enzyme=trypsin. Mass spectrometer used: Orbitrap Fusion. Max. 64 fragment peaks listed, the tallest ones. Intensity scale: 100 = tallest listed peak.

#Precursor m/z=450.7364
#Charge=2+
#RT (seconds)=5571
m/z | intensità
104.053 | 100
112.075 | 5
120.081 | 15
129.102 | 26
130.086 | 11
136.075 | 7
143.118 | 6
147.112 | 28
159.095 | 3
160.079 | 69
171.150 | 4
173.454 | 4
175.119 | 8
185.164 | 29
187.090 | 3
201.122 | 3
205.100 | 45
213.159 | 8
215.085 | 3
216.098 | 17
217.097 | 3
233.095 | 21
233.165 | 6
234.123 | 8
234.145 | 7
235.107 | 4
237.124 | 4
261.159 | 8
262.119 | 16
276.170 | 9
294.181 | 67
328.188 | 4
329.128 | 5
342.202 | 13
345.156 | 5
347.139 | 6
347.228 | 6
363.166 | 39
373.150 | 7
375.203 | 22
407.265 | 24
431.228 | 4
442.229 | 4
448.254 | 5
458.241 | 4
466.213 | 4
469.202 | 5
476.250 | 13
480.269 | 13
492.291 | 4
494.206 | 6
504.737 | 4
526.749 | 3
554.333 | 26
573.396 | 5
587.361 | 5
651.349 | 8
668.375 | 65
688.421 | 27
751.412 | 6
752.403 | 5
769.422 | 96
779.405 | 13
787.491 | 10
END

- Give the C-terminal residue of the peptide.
  That is lysine (K).

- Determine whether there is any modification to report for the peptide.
  No reportable modification.

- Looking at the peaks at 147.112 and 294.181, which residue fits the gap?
  That is a gap of 147.069, so it matches phenylalanine (F) (residue mass 147.068).

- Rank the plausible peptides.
  MTNFIFK
Match probability: 99%

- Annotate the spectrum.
    104.053 immonium M
  769.422 y(6)
  294.181 y(2)
  668.375 y(5)
  205.100 a(2)
  363.166 int TNF
  147.112 y(1)
  129.102 y(1)-H2O
  554.333 y(4)
  407.265 y(3)
  375.203 int NFI
  233.095 b(2)
  216.098 int TN
  262.119 int NF
  120.081 immonium F
  476.250 int TNFI
  130.086 y(1)-NH3
  276.170 y(2)-H2O
  234.123 int NF-CO
  651.349 y(5)-NH3
  261.159 int FI
  233.165 int FI-CO
  347.139 b(3)
  751.412 y(6)-H2O
  494.206 b(4)
  752.403 y(6)-NH3
  329.128 b(3)-H2O
  345.156 int TNF-H2O
  466.213 a(4)
  215.085 b(2)-H2O

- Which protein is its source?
  Phosphoribosylaminoimidazole-succinocarboxamide synthase (purC, A0A3E2VFG3, Enterocloster citroniae), residues 53 to 59; it is shared, with other genes numbering 2.

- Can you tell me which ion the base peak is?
  The peak at m/z 104.053 belongs to immonium M, i.e. the immonium ion of methionine.

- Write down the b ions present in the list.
  b2, b3 and b4.